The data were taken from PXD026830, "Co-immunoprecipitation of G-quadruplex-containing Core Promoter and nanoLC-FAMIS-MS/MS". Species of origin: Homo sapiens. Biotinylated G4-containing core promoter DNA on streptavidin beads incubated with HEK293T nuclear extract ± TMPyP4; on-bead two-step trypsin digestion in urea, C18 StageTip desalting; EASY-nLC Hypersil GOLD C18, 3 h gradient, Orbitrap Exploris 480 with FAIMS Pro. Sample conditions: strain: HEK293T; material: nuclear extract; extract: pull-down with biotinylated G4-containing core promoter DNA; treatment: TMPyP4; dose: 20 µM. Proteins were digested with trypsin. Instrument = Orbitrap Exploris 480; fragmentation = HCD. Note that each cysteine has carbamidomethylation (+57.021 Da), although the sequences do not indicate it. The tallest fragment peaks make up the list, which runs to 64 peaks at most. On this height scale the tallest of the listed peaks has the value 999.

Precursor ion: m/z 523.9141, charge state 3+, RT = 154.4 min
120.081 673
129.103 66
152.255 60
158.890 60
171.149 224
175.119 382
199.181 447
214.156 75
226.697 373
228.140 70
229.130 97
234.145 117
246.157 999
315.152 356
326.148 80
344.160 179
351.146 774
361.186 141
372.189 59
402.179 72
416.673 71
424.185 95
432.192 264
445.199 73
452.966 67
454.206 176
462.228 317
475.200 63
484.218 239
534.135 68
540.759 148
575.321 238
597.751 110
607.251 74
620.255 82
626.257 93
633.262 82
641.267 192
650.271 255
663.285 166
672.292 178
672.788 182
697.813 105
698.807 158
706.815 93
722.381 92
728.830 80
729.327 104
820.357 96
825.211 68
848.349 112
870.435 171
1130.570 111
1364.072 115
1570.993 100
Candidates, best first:
#1 LLSSFDFFLTDAR with a calcium ion in place of two protons (+37.947 Da) (unlocalised) (fairly confident, 90%)
From protein: Ribosomal L1 domain-containing protein 1 (RSL1D1, O76021)
Protein's organism: Homo sapiens
Precursor neutral mass: 1568.720 Da
Identified fragments: 120.081 -> immonium F, 175.119 -> y1, 199.181 -> a2, 229.130 -> y2-NH3, 246.157 -> y2, 344.160 -> y3-NH3, 361.186 -> y3, 445.199 -> y4-NH3, 462.228 -> y4, 575.321 -> y5, 620.255 -> y10-NH3^2+, 663.285 -> y11-H2O^2+, 672.292 -> y11^2+, 672.788 -> y11^2+ isotope, 722.381 -> y6, 728.830 -> y12^2+, 729.327 -> y12^2+ isotope, 820.357 -> a7, 848.349 -> b7